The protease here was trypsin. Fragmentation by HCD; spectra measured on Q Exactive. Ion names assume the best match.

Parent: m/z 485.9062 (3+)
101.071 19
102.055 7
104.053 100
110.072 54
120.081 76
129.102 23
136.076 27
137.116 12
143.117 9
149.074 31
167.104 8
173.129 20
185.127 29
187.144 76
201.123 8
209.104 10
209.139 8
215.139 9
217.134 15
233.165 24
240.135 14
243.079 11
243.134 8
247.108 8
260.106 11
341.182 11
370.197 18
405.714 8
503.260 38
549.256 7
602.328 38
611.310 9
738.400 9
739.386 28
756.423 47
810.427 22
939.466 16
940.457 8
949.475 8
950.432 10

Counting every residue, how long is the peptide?
Residue count: 13.

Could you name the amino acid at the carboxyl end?
Arginine (R).

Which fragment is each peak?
[(101.071, "imm(Q)"), (102.055, "imm(E)"), (104.053, "imm(M)"), (110.072, "imm(H)"), (120.081, "imm(F)"), (173.129, "int(SL-CO)"), (185.127, "y1"), (201.123, "int(SL)"), (209.104, "int(AH)"), (215.139, "int(LE-CO)"), (243.079, "b2-NH3"), (243.134, "int(LE)"), (260.106, "b2"), (370.197, "y6++"), (405.714, "y7++"), (503.260, "y4"), (602.328, "y5"), (739.386, "y6"), (810.427, "y7"), (939.466, "y8")]

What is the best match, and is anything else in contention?
1. MQGSLEAHVNGFR(+10.01) [0.99]

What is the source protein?
FACT complex subunit SPT16 (SUPT16H, Q9Y5B9), residues 676 to 688.

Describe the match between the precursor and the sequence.
The calculated m/z is 485.9061, so the error is +0.3 ppm.